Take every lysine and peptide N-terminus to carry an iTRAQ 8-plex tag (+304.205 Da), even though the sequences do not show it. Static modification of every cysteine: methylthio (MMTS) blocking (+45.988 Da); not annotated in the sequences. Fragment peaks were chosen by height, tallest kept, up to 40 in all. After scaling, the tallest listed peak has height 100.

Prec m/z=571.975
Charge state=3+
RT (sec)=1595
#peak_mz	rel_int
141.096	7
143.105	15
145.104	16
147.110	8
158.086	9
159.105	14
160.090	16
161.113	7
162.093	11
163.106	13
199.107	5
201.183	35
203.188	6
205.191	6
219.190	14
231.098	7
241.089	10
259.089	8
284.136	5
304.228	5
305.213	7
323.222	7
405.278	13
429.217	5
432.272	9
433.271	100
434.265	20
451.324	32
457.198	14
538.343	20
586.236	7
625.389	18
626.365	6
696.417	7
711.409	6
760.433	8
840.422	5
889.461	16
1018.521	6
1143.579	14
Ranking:
  QPTEEEASSK: 99%
Molecular formula: C58[13C]14H120N18[15N]2O27
Calculated mass: 1712.9042 Da
Share of listed intensity explained: 41%
Source protein: Splicing factor 3A subunit 1 (SF3A1, Q15459)
Protein's organism: Homo sapiens
Order not fixed by the main ion series: P2-E5
Ions assigned: 305.213 whole tag; 405.278 a1; 433.271 b1; 451.324 y1; 538.343 y2; 586.236 internal PTEEE; 625.389 y3; 696.417 y4; 889.461 b5

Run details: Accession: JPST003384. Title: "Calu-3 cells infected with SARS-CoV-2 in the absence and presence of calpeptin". The biological material was derived from Homo sapiens. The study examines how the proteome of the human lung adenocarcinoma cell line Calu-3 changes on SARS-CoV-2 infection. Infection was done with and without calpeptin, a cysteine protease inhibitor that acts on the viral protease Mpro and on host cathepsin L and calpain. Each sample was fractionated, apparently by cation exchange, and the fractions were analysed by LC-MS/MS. Cell lysate proteins digested and fractionated (apparently cation exchange, CEX fractions); 85 min LC gradient on a TripleTOF 5600. Sample details: strain: Calu-3; material: cells. Digestion was done with trypsin. Acquired on TripleTOF 5600.